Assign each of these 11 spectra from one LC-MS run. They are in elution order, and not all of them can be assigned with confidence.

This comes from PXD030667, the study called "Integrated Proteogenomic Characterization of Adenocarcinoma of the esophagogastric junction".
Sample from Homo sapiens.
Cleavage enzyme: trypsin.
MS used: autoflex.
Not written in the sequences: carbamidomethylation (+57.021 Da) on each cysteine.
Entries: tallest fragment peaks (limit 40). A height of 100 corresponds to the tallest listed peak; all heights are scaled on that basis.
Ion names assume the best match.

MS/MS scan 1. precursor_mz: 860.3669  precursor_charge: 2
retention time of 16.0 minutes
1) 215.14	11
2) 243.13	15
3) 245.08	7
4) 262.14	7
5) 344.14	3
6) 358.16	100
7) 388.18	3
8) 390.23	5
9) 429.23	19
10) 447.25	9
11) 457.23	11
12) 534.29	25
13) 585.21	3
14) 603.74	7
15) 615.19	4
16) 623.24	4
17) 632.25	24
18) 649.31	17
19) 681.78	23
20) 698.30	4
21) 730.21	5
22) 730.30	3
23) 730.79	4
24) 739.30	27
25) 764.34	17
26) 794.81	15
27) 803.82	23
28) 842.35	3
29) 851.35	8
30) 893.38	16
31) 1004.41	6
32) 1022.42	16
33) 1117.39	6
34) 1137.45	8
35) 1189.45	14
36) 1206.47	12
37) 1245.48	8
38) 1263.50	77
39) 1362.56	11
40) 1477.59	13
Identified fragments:
- y2 +DK, 262.14
- y3 +K, 390.23
- y4 +G, 447.25
- y5 +S, 534.29
- y6 +D, 649.31
- y7 +D, 764.34
- y8 +E, 893.38
- y9 +E, 1022.42
- y10 +D, 1137.45
- y11 +S(-18.01), 1206.47
- y11 2+, 603.74
- y12 +G, 1263.50
- y12 2+, 632.25
- y13 +V, 1362.56
- y13 2+, 681.78
- y14 +D, 1477.59
- y14 2+, 739.30
- y15 2+ +E, 803.82
- b2 +IE, 243.13
- b3 +D, 358.16
- b4 +V, 457.23
- b7 +GS(-18.01)D, 698.30
- y9-H2O, 1004.41
- y11-NH3, 1189.45
- y12-H2O, 1245.48
- y12-H2O 2+, 623.24
- y14-H2O 2+, 730.30
- y14-NH3 2+, 730.79
- y15-H2O 2+, 794.81
- a2, 215.14
- a4, 429.23
- precursor-H2O 2+, 851.35
- int(ED), 245.08
- int(EDV), 344.14
- int(DSGK), 388.18
Top hit: IEDVGS(-18.01)DEEDDSGKDK
Match confidence: fairly high
Precursor error: +4.3 ppm | Observed mass: 1718.719 Da | Order taken from the database: D15-K16

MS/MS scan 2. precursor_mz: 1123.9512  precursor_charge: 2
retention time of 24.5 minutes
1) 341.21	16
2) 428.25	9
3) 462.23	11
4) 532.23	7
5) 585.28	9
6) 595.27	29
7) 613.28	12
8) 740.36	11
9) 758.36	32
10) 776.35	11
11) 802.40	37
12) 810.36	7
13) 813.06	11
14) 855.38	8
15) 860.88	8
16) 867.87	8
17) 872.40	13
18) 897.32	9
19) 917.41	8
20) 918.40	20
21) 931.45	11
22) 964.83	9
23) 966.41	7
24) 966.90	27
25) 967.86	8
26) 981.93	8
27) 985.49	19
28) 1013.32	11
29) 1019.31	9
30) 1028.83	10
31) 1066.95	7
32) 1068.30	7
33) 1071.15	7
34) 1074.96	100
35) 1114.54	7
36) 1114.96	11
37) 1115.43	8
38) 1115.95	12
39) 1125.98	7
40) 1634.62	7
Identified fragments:
- y4, 462.23
- y7 +PKD, 802.40
- y8 +E, 931.45
- y10 2+ +EE, 595.27
- y13 +YS(+79.97)D, 1634.62
- y16 2+ +PTV, 966.41
- b6, 613.28
- b7 +Y, 776.35
- y16-H3PO4 2+, 917.41
- y17-H3PO4 2+, 981.93
- precursor-H3PO4 2+, 1074.96
- precursor-H2O 2+, 1114.96
- precursor-NH3 2+, 1115.43
Top hit: GEEPTVYS(+79.97)DEEEPKDESAR
Match confidence: fairly high
Precursor error: -1.0 ppm | Protein match: Membrane-associated progesterone receptor component 1 (PGRMC1, O00264) | Observed mass: 2245.888 Da | Specificity: one end was not made by the enzyme | Order taken from the database: G1-E3, P4-V6, S8-D9, P13-D15, E16-R19

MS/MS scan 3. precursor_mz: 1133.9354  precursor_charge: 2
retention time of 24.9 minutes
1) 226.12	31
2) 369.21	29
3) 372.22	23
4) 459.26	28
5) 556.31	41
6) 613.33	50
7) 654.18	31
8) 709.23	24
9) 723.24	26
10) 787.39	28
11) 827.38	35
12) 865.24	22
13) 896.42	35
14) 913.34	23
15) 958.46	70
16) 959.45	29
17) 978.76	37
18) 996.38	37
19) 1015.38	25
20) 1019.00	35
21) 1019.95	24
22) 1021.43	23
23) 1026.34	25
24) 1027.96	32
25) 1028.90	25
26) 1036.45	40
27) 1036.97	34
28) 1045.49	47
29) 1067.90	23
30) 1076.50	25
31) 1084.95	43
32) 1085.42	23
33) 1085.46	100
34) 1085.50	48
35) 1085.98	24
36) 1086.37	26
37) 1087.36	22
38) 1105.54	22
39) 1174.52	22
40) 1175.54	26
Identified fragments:
- y4, 372.22
- y5 +S, 459.26
- y6 +P, 556.31
- y7 +G, 613.33
- y9 +SS, 787.39
- y11 +GN, 958.46
- y12 +S, 1045.49
- y13 +E, 1174.52
- precursor-H3PO4 2+, 1084.95
- int(PGA), 226.12
- precursor-H3PO4 2+ M+1, 1085.46
Top hit: LS(+79.97)VS(+79.97)SN(+0.98)DTQESGNSSGPSPGAK
Match confidence: very low
Competing matches: LSVS(+79.97)S(+79.97)NDTQESGNSSGPSPGAK isolated at M+1 [very low]; LSVS(+79.97)SNDT(+79.97)QESGNSSGPSPGAK isolated at M+1 [very low]; LS(+79.97)VSSNDT(+79.97)QESGNSSGPSPGAK isolated at M+1 [very low]
Observed mass: 2265.856 Da

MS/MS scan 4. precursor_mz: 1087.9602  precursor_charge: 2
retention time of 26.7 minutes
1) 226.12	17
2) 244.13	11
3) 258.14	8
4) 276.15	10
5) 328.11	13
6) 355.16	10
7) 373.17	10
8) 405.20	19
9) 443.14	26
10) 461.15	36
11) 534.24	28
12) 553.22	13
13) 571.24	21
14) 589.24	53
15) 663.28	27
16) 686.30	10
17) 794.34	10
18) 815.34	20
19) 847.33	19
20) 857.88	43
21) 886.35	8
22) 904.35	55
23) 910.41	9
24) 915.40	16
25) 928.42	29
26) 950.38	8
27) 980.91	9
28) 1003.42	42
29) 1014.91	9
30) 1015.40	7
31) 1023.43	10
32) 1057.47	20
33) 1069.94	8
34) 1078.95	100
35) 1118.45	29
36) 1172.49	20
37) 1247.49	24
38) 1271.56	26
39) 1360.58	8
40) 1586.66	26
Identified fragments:
- y2 +EK, 276.15
- y3 +E, 405.20
- y4 +E, 534.24
- y5 +E, 663.28
- y7 +S(-18.01)D, 847.33
- y8 +G, 904.35
- y9 +V, 1003.42
- y10 +D, 1118.45
- y11 +E, 1247.49
- y12 +I, 1360.58
- y14 +PE, 1586.66
- y15 2+ +K, 857.88
- y16 2+ +D, 915.40
- y18 2+ +SE, 1023.43
- b4, 461.15
- b5 +K, 589.24
- b6 +P, 686.30
- b7 +E, 815.34
- b8 +I, 928.42
- b9 +E, 1057.47
- b10 +D, 1172.49
- b11 +V, 1271.56
- b17 2+, 950.38
- y2-H2O, 258.14
- b3-H2O, 328.11
- b4-H2O, 443.14
- b5-H2O, 571.24
- b8-H2O, 910.41
- precursor-H2O 2+, 1078.95
- int(VGS(-18.01)), 226.12
- int(DK), 244.13
- int(EDK-H2O), 355.16
- int(EDK), 373.17
Top hit: ESEDKPEIEDVGS(-18.01)DEEEEK
Match confidence: medium
Competing matches: ESEDKPEIEDVGSD(-18.01)EEEEK [very low]
Too few site-determining ions to place the modification firmly.
Protein match: Heat shock protein HSP 90-alpha (HSP90AA1, P07900) | Observed mass: 2173.906 Da

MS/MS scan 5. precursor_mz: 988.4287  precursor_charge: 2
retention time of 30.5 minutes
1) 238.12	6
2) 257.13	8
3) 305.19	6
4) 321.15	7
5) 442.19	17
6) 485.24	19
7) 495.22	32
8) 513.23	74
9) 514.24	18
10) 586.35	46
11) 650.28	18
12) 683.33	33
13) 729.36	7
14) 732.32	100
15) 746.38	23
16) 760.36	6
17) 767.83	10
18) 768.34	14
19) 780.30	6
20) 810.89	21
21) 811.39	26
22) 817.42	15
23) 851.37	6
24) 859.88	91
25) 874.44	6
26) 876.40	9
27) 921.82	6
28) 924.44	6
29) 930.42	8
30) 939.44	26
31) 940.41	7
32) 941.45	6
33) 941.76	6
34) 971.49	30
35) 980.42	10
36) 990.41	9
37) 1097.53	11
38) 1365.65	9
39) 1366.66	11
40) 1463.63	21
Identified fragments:
- y6, 586.35
- y7 +C, 746.38
- y8 +A, 817.42
- y9 +G, 874.44
- y10 +P, 971.49
- y16, 1463.63
- y16 2+, 732.32
- y17 2+ +A, 767.83
- y19 2+ +PS, 859.88
- b5, 442.19
- b6 +A, 513.23
- y7-NH3, 729.36
- y12-H3PO4, 1097.53
- y16-H3PO4, 1365.65
- y16-H3PO4 2+, 683.33
- y19-H3PO4 2+, 810.89
- y19-NH3 2+, 851.37
- b6-H2O, 495.22
- precursor-H3PO4 2+, 939.44
- y17 2+ M+1, 768.34
- y19-H3PO4 2+ M+1, 811.39
- y16-H3PO4 M+1, 1366.66
Top hit: GAEPSAPGGGGS(+79.97)PGACPALGTK
Match confidence: fairly high
Precursor error: -4.0 ppm | Protein match: Reticulon-3 (RTN3, O95197) | Observed mass: 1974.843 Da | Specificity: one end was not made by the enzyme | Order taken from the database: G1-E3, P4-S5, P7-S12, P17-K22

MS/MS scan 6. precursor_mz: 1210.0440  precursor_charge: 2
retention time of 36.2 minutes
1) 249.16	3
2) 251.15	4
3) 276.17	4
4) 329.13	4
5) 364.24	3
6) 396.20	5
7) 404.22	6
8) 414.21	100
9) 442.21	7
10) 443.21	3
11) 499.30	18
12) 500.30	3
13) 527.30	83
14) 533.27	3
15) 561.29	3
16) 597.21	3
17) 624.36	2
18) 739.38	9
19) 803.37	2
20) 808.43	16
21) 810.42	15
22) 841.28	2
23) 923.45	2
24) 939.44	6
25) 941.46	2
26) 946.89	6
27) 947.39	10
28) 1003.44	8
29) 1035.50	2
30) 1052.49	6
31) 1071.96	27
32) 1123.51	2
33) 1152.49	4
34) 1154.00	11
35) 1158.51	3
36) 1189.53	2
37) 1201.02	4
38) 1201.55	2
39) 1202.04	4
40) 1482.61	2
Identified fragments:
- y2 +TR, 276.17
- y3 +Q, 404.22
- y4 +E, 533.27
- y6 +FK, 808.43
- y7 +D, 923.45
- y8 +E, 1052.49
- y16 2+, 946.89
- y17 2+ +L, 1003.44
- y18 2+ +H, 1071.96
- b3 +IYH, 414.21
- b4 +L, 527.30
- b5 +P, 624.36
- b6 +D, 739.38
- b7 +A, 810.42
- b8 +E, 939.44
- b10 +S(-18.01)D, 1123.51
- b3-H2O, 396.20
- a2, 249.16
- a4, 499.30
- precursor-H2O 2+, 1201.02
- precursor-NH3 2+, 1201.55
- int(HL), 251.15
- int(PDAES(-18.01)D), 597.21
- y16 2+ M+1, 947.39
Top hit: IYHLPDAES(-18.01)DEDEDFKEQTR
Match confidence: medium
Competing matches: IYHLPDAESD(-18.01)EDEDFKEQTR [very low]; IYHLPDAESDED(-18.01)EDFKEQTR [very low]; IYHLPDAESDE(-18.01)DEDFKEQTR [very low]
Too few site-determining ions to place the modification firmly.
Protein match: Septin-2 (SEPTIN2, Q15019) | Observed mass: 2418.073 Da

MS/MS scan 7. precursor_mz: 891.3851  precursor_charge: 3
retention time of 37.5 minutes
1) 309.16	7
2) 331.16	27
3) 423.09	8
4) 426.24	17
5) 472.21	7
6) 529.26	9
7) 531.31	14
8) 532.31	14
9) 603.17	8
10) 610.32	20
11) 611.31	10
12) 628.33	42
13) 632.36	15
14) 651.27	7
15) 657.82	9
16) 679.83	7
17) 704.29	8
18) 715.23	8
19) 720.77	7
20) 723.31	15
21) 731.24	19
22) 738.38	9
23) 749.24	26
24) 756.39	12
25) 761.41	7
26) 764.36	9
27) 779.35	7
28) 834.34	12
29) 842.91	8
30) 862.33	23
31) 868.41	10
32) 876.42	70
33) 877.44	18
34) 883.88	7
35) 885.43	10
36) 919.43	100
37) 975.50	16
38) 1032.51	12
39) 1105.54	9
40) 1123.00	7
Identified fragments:
- y5, 531.31
- y6 +T, 632.36
- y7 +E, 761.41
- y8 +D, 876.42
- y9 +V, 975.50
- b3 +TQT, 331.16
- b5 +PT, 529.26
- b6 +V, 628.33
- b7 +Q, 756.39
- b8 +E, 885.43
- b6-H2O, 610.32
- b6-NH3, 611.31
- b7-H2O, 738.38
- b8-NH3, 868.41
- int(PTVQ), 426.24
Top hit: TQTPTVQEES(+79.97)EEEEVDETGVEVK
Match confidence: fairly high
Precursor error: +2.3 ppm | Observed mass: 2671.133 Da | Specificity: one end was not made by the enzyme | Order taken from the database: T1-T3, P4-T5, E9-E14, G19-K23

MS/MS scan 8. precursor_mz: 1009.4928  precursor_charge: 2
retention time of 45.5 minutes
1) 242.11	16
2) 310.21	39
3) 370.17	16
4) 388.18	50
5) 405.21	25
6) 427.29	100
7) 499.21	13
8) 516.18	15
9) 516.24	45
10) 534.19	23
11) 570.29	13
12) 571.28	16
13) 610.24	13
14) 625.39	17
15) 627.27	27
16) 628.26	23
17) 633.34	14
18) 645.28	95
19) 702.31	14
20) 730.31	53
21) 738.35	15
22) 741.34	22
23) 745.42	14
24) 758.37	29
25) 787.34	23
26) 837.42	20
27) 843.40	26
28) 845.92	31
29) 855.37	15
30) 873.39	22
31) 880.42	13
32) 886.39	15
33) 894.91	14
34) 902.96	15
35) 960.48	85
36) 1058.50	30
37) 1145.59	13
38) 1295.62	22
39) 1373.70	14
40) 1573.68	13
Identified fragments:
- y4, 427.29
- y6 +PT, 625.39
- y9 +PAS(+79.97), 960.48
- y11 +GK, 1145.59
- y13 +LD, 1373.70
- b4, 388.18
- b5 +Q, 516.24
- b6 +E, 645.28
- b7 +L, 758.37
- b8 +D, 873.39
- b10 +GK, 1058.50
- b3-H2O, 242.11
- b4-H2O, 370.17
- b5-NH3, 499.21
- b6-H2O, 627.27
- b6-NH3, 628.26
- b7-NH3, 741.34
- b8-H2O, 855.37
- b13-H3PO4, 1295.62
- b15-H2O, 1573.68
- b15-H2O 2+, 787.34
- int(PVI), 310.21
- int(PAS(+79.97)PT), 534.19
Top hit: STAQQELDGKPAS(+79.97)PTPVIV
Match confidence: fairly high
Precursor error: -2.9 ppm | Protein match: Coatomer subunit beta' (COPB2, P35606) | Observed mass: 2016.971 Da | Specificity: one end was not made by the enzyme | Order taken from the database: S1-Q4, G9-K10, P11-S13, P14-T15, P16-V19

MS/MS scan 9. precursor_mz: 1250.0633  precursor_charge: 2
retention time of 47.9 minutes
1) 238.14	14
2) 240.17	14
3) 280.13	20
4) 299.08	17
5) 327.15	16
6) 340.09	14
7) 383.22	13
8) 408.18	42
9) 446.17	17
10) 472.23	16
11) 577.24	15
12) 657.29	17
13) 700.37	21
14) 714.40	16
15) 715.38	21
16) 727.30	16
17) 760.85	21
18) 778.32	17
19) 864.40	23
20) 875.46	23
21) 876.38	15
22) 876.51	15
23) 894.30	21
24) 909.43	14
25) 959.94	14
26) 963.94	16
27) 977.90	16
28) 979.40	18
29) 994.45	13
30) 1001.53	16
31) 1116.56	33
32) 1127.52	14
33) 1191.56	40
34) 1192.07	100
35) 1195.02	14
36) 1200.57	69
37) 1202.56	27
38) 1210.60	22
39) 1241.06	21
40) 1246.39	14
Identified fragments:
- y6, 714.40
- y9 +STV, 1001.53
- y10 +D, 1116.56
- b7, 894.30
- b8-H3PO4, 909.43
- precursor-H3PO4 2+, 1200.57
- precursor-NH3 2+, 1241.06
Top hit: KYSS(+79.97)CSTIFLDDSTVSQPNLR isolated at M+1
Match confidence: very low
Competing matches: KYS(+79.97)SCSTIFLDDSTVSQPNLR isolated at M+1 [very low]; KYSSCS(+79.97)TIFLDDSTVSQPNLR isolated at M+1 [very low]; KYSSCST(+79.97)IFLDDSTVSQPNLR isolated at M+1 [very low]
Too few site-determining ions to place the modification firmly.
Observed mass: 2498.112 Da (M+1 peak)

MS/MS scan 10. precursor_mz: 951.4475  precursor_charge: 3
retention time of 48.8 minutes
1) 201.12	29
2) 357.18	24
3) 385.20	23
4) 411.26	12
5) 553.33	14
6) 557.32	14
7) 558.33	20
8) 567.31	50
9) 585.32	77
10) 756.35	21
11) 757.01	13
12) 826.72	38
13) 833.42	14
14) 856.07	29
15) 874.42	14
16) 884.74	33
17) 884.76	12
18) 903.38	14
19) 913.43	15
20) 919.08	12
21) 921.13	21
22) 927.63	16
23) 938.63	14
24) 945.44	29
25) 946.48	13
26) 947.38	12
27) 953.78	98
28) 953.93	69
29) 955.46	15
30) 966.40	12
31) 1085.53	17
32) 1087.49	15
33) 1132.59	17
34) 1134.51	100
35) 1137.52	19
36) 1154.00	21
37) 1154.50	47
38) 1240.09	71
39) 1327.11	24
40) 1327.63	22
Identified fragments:
- y18 2+, 953.93
- y21 2+ +PYT, 1134.51
- y25 3+, 884.74
- b2 +TV, 201.12
- b6, 585.32
- b9 +PYT, 946.48
- y19-H3PO4 2+, 955.46
- y21-H3PO4 2+, 1085.53
- b4-H2O, 357.18
- b6-H2O, 567.31
- precursor-H2O 3+, 945.44
Top hit: TVSSPIPYTPSPSSSRPIS(+79.97)PGLSYASH
Match confidence: very low
Competing matches: TVSSPIPYTPSPSSSRPISPGLSYAS(+79.97)H [very low]; TVSSPIPYTPSPSSSRPISPGLS(+79.97)YASH [very low]
Too few site-determining ions to place the modification firmly.
Observed mass: 2851.321 Da

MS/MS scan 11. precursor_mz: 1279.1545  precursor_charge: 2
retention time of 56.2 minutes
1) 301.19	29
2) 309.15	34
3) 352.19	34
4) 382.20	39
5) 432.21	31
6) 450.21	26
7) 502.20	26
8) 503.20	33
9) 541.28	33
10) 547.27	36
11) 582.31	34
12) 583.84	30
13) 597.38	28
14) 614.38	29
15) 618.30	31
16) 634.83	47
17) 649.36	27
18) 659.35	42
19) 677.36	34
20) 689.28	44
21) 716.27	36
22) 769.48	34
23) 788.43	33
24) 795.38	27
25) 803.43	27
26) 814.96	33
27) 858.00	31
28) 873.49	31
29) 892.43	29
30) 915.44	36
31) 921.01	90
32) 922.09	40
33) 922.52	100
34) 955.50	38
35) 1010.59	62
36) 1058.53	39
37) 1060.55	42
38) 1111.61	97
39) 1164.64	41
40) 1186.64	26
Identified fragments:
- y7, 769.48
- y10 +PGS, 1010.59
- y19 2+, 921.01
- b6, 716.27
- y17-H2O 2+, 814.96
- b6-H3PO4, 618.30
Top hit: APS(+79.97)PPWPPQGPLSPGPGSLPLSIAR isolated at M+1
Match confidence: very low
Observed mass: 2556.294 Da (M+1 peak)